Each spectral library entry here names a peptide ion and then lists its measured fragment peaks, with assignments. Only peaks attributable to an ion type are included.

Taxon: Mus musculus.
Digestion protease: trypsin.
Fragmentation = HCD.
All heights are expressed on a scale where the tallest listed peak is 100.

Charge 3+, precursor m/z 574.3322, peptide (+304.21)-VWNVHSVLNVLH
<pre>
(156.0767,100) [y1]
(159.0916,6) [immonium W]
(225.0980,4) [int(HS)]
(228.1345,4) [int(LN)]
(269.1609,11) [y2]
(305.2141,11) [cleaved tag]
(327.2026,4) [int(VLN)]
(404.2835,14) [b1]
(470.7701,8) [b5(2+)]
(505.2803,6) [b6-18(2+)]
(514.2852,12) [b6(2+)]
(554.8143,7) [b7-18(2+)]
(590.3601,4) [b2]
(620.3624,7) [b8(2+)]
(677.3832,15) [b9(2+)]
(677.8838,17) [b9(2+) iso1]
(694.4253,4) [y6]
(704.4046,34) [b3]
(726.9172,10) [b10(2+)]
(727.4213,13) [b10(2+) iso1]
(775.4755,4) [a4]
(781.4534,9) [y7]
(803.4728,32) [b4]
</pre>
Probability correct: 99%

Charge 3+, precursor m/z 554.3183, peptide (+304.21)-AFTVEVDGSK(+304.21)
<pre>
(120.0808,10) [immonium F]
(145.0608,4) [int(GS)]
(173.0556,4) [int(DG)]
(173.1285,3) [int(TV-28)]
(183.1129,11) [int(TV-18)]
(187.1078,4) [int(VD-28)]
(201.1234,14) [int(TV)]
(211.1078,8) [int(VE-18)]
(215.1026,8) [int(VD)]
(229.1184,12) [int(VE)]
(260.6743,3) [y2-18(2+)]
(269.6799,4) [y2(2+)]
(272.1240,3) [int(VDG)]
(289.1852,3) [y3-18(2+)]
(305.2141,12) [cleaved tag]
(346.6995,4) [y4-18(2+)]
(376.2516,21) [b1]
(451.3206,59) [y1]
(523.3212,31) [b2]
(538.3530,26) [y2]
(577.3635,7) [y3-18]
(595.3745,60) [y3]
(606.3581,53) [b3-18]
(624.3688,100) [b3]
(692.3907,14) [y4-18]
(695.4423,9) [a4]
(705.4267,14) [b4-18]
(710.4014,62) [y4]
(723.4370,64) [b4]
(791.4608,5) [y5-18]
(809.4699,13) [y5]
(824.4836,7) [a5]
(852.4797,84) [b5]
(920.5007,4) [y6-18]
(938.5144,4) [y6]
</pre>
Probability correct: 99%

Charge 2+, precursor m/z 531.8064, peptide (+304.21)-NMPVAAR
<pre>
(157.1083,4) [y1-18]
(158.0923,28) [y1-17]
(175.1189,100) [y1]
(229.1295,21) [y2-17]
(246.1562,7) [y2]
(268.1656,10) [int(PVA)]
(300.1664,24) [y3-17]
(317.1932,7) [y3]
(339.2024,4) [int(PVAA)]
(419.2573,29) [b1]
(496.2885,13) [y5-17]
(513.3142,24) [y5]
(522.3022,10) [a2]
(522.8011,14) [prec-18(2+)]
(523.2924,17) [prec-17(2+)]
(550.2980,66) [b2]
(627.3284,4) [y6-17]
(644.3548,18) [y6]
(718.4241,12) [a4]
(746.4186,54) [b4]
(817.4559,49) [b5]
(860.4971,5) [a6]
(888.4975,33) [b6]
</pre>
Probability correct: 98%

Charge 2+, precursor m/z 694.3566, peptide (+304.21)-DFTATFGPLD
<pre>
(120.0807,95) [immonium F]
(155.0814,100) [int(GP)]
(183.1491,99) [int(PL-28)]
(211.1441,52) [int(PL)]
(247.1290,24) [y2]
(268.1656,37) [int(GPL)]
(302.1494,12) [int(FGP)]
(305.2135,20) [cleaved tag]
(326.1711,8) [y3-18]
(344.1815,78) [y3]
(383.1928,6) [y4-18]
(401.2027,31) [y4]
(420.2419,40) [b1]
(539.3174,8) [a2]
(567.3111,35) [b2]
(640.3625,8) [a3]
(650.3484,16) [b3-18]
(668.3581,68) [b3]
(711.4008,16) [a4]
(721.3853,15) [b4-18]
(739.3956,85) [b4]
(812.4478,18) [a5]
(822.4324,88) [b5-18]
(840.4429,86) [b5]
(959.5178,19) [a6]
(969.5004,22) [b6-18]
(987.5128,25) [b6]
(1026.5154,9) [b7-18]
(1044.5332,85) [b7]
</pre>
Probability correct: 99%